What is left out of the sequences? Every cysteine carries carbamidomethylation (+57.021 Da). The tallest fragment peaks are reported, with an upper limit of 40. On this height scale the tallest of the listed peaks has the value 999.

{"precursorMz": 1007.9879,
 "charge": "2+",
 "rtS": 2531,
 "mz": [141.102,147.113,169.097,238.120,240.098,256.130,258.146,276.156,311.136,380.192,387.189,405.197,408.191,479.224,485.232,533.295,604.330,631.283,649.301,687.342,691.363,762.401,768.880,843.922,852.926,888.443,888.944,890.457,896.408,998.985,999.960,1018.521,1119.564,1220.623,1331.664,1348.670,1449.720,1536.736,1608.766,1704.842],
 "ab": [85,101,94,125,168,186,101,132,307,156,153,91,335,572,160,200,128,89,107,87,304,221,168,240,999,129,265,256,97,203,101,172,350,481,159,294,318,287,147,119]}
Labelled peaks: 852.926 -> y16^2+, 479.224 -> b5, 1220.623 -> y11, 1119.564 -> y10, 408.191 -> b4, 1449.720 -> y13, 311.136 -> b3, 691.363 -> y6, 1348.670 -> y12, 888.944 -> y17^2+ iso1, 890.457 -> y8, 843.922 -> y16-18^2+, 762.401 -> y7, 998.985 -> precursor-18^2+, 533.295 -> y4, 256.130 -> internal-PAS, 1018.521 -> y9, 240.098 -> b2, 768.880 -> y14^2+, 380.192 -> a4, 387.189 -> y3-18, 276.156 -> y2, 888.443 -> y17^2+, 604.330 -> y5, 238.120 -> internal-PAS-18, 1704.842 -> y16, 649.301 -> b7-18, 147.113 -> y1, 258.146 -> y2-18, 896.408 -> b9, 169.097 -> internal-AP, 405.197 -> y3, 141.102 -> internal-AP-28
Assignment: [Gln->pyro-Glu]-QQAPASTQTTQQASAKEEK
Probability correct: 99%
Alternatives: -
Modifications: cyclisation to pyroglutamate on the N-terminus | Formula: C82H135N25O34 | Calculated monoisotopic mass: 2013.9603 Da | Precursor neutral mass: 2013.961 Da

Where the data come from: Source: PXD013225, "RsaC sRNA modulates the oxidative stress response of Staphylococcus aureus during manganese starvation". The sample was taken from Staphylococcus aureus. Experimental condition: material: cytoplasmic proteins; method: label-free nanoLC-MS/MS. The sample was digested using trypsin.